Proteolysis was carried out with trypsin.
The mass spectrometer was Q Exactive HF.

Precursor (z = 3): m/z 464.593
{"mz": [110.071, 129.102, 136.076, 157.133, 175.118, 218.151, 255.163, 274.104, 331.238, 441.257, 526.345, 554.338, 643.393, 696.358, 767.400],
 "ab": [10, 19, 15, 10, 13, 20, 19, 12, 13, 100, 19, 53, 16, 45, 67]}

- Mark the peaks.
  129.102 y(1)-H2O+, 136.076 Imm-Y, 218.151 y(2)+, 274.104 int. ASD, 331.238 y(3)+, 441.257 b(4)+, 526.345 a(5)+, 554.338 b(5)+, 696.358 y(6)+, 767.400 y(7)+

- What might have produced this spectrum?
  VRGQIAASDYLAK, almost certain, 99%

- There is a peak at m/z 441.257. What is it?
  What appears at m/z 441.257 is b(4)+, namely the first 4 residues (VRGQ), charge 1+.